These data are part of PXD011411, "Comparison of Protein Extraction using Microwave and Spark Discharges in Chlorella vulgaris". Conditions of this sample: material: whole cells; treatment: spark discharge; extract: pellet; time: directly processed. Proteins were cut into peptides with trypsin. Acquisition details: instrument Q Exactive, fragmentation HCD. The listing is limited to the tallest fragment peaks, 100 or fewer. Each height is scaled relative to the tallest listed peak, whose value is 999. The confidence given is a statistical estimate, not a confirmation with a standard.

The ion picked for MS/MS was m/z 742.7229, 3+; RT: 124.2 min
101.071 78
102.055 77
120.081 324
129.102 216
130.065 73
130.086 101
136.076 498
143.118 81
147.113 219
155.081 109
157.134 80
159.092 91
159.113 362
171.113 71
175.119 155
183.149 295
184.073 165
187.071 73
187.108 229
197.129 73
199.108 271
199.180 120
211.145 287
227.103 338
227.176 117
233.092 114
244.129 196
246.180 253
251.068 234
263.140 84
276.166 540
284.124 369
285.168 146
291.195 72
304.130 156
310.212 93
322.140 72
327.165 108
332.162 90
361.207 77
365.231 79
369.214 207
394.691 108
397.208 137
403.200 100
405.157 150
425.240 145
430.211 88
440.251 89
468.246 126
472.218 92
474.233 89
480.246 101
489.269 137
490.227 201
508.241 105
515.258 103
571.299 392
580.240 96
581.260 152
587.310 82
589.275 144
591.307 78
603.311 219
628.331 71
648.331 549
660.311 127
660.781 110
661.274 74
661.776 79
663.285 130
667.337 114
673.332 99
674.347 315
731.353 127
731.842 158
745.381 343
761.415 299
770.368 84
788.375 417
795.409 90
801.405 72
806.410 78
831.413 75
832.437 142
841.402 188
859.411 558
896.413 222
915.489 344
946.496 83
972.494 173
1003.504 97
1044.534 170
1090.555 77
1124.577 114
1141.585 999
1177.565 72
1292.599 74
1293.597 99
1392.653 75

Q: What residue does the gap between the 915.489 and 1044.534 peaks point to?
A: Taking the difference yields 129.045, in agreement with glutamate (E), residue mass 129.043.

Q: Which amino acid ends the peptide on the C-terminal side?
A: K, that is, lysine.

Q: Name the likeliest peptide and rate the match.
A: WAM(+15.99)LAAAGAIIPEGLAANGADVK (98%)

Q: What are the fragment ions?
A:
102.06 → imm. E
129.10 → y1-H2O
130.09 → y1-NH3
147.11 → y1
159.09 → imm. W
246.18 → y2
284.12 → internal PEG
332.16 → internal AM(+15.99)L
361.21 → y3
397.21 → internal IPEG
403.20 → internal AM(+15.99)LA
405.16 → b3
468.25 → internal PEGLA
489.27 → y5
571.30 → y12++
589.28 → b5
603.31 → y6
660.31 → b6
674.35 → y7
731.35 → b7
745.38 → y8
770.37 → b8-H2O
788.38 → b8
795.41 → b9-CH4SO
831.41 → a9
841.40 → b9-H2O
859.41 → b9
915.49 → y10
972.49 → b10
1044.53 → y11
1141.59 → y12